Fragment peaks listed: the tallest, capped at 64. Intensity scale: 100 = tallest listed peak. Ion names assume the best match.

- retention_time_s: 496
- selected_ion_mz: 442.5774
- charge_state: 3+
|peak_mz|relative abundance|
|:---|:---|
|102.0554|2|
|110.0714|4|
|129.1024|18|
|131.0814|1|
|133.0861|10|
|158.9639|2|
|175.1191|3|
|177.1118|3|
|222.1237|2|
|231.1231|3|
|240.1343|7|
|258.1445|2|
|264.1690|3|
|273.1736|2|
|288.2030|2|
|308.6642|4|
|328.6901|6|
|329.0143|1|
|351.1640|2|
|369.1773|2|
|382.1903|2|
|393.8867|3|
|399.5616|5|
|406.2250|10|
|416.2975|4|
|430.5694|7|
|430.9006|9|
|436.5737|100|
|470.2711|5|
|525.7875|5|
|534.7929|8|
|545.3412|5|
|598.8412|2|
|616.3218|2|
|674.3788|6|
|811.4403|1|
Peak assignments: 175.1191 = y1; 288.2030 = y2; 416.2975 = y3; 545.3412 = y4; 273.1736 = y4^2; 674.3788 = y5; 811.4403 = y6; 406.2250 = y6^2; 470.2711 = y7^2; 534.7929 = y8^2; 598.8412 = y9^2; 399.5616 = y9^3; 258.1445 = b2; 264.1690 = y4-H2O^2; 328.6901 = y5-H2O^2; 525.7875 = y8-H2O^2; 240.1343 = b2-H2O; 369.1773 = b3-H2O; 382.1903 = b6-H2O^2; 102.0554 = a1; 436.5737 = precursor-H2O^3; 110.0714 = imm. H
Possible sequences:
  EKEKHEEKLR - 0.99
Modifications: none | Intensity explained: 73% | Protein's organism: Homo sapiens | Stretches of unproven order: none

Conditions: This one is from Homo sapiens. Sample details: strain: HEK293T; medium: DMEM with 10% fetal calf serum and 2 mM glutamine; method: Q Exactive, HCD, label-free. Protein cleavage by trypsin. Frag. method: HCD.